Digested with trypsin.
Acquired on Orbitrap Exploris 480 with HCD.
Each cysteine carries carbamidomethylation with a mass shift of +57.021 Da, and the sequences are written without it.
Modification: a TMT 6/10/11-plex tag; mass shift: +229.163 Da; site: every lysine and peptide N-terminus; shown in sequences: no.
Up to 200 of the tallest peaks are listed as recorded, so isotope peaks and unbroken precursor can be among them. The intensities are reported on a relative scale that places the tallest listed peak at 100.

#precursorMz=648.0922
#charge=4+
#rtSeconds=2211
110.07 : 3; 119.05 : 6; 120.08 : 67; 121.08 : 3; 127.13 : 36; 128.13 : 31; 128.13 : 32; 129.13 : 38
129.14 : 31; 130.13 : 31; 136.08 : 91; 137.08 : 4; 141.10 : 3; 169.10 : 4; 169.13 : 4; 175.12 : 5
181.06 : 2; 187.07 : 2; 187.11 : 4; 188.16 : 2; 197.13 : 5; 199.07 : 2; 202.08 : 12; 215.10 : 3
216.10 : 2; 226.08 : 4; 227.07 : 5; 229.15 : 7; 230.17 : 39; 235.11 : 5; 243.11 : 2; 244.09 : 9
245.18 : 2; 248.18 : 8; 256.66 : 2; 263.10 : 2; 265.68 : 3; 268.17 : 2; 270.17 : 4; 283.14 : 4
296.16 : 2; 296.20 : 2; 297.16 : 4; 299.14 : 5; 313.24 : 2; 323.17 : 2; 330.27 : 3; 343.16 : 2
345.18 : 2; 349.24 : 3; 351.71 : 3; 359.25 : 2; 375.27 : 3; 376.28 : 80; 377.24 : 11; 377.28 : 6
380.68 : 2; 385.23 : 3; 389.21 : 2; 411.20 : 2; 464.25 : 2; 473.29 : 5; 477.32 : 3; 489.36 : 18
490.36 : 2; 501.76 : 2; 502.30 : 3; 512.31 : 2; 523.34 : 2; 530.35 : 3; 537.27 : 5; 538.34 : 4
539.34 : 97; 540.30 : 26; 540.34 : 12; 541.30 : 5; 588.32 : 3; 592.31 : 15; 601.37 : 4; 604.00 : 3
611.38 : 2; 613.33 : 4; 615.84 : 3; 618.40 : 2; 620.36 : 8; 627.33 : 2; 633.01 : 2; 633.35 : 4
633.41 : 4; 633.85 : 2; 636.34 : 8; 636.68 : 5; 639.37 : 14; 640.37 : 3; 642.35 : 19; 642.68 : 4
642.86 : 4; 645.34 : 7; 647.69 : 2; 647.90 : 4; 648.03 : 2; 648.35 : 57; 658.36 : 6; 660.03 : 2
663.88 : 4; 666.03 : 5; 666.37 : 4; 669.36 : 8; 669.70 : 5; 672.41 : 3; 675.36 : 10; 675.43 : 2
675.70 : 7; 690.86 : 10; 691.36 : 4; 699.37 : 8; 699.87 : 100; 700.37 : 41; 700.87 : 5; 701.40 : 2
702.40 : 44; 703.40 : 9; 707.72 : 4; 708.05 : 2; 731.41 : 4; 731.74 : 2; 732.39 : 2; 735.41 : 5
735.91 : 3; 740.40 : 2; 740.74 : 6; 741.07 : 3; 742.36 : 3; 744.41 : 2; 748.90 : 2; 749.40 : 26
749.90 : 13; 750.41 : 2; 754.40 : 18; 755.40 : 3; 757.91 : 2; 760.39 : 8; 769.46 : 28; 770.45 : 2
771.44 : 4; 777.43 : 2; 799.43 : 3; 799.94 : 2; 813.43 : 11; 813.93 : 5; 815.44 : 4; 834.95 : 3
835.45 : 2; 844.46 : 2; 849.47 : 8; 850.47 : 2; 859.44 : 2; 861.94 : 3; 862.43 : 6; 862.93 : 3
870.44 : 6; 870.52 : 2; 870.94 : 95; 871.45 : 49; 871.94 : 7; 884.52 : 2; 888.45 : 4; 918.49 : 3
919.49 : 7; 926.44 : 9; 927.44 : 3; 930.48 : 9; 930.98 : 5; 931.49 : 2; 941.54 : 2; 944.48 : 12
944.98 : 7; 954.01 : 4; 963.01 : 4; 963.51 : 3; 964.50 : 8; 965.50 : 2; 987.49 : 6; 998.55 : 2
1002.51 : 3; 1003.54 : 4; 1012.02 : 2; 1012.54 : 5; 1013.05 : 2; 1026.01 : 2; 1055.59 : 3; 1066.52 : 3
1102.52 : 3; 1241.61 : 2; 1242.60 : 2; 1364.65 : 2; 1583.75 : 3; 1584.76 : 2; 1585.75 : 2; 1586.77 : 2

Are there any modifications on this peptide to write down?
No, there is none to report.

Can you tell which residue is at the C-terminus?
Residue: lysine (K).

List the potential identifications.
FYVDGDKDVQDFYYK [99%]

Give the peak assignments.
* 120.08 = imm. F
* 121.08 = imm. F iso1
* 127.13 = tag reporter
* 128.13 = tag reporter
* 128.13 = tag reporter
* 129.13 = tag reporter
* 129.14 = tag reporter
* 130.13 = tag reporter
* 136.08 = imm. Y
* 137.08 = imm. Y iso1
* 187.11 = int(VD-CO)
* 215.10 = int(VD)
* 216.10 = int(QD-CO)
* 230.17 = tag ion
* 235.11 = int(DF-CO)
* 244.09 = int(QD)
* 263.10 = int(DF)
* 270.17 = y2++
* 343.16 = int(DVQ)
* 349.24 = a1
* 351.71 = y3++
* 359.25 = y1-NH3
* 376.28 = y1
* 377.24 = b1
* 377.28 = y1 iso1
* 473.29 = int(DK)
* 512.31 = a2
* 539.34 = y2
* 540.30 = b2
* 540.34 = y2 iso1
* 541.30 = b2 iso1
* 588.32 = int(DKD)
* 611.38 = a3
* 633.35 = b7-H2O++
* 633.85 = b7-H2O++ iso1
* 639.37 = b3
* 640.37 = b3 iso1
* 642.35 = b7++
* 642.86 = b7++ iso1
* 645.34 = int(DGDK)
* 690.86 = b8-H2O++
* 691.36 = b8-H2O++ iso1
* 699.87 = b8++
* 700.37 = b8++ iso1
* 700.87 = b8++ iso2
* 702.40 = y3
* 703.40 = y3 iso1
* 740.40 = b9-H2O++
* 749.40 = b9++
* 749.90 = b9++ iso1
* 750.41 = b9++ iso2
* 754.40 = b4
* 755.40 = b4 iso1
* 813.43 = b10++
* 813.93 = b10++ iso1
* 849.47 = y4
* 850.47 = y4 iso1
* 861.94 = b11-H2O++
* 862.43 = b11-NH3++
* 862.93 = b11-NH3++ iso1
* 870.94 = b11++
* 871.45 = b11++ iso1
* 871.94 = b11++ iso2
* 918.49 = y11++
* 926.44 = b6
* 927.44 = b6 iso1
* 944.48 = b12++
* 944.98 = b12++ iso1
* 964.50 = y5
* 965.50 = y5 iso1
* 1026.01 = b13++

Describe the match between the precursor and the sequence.
By calculation the m/z is 648.0925, which means an error of -0.4 ppm.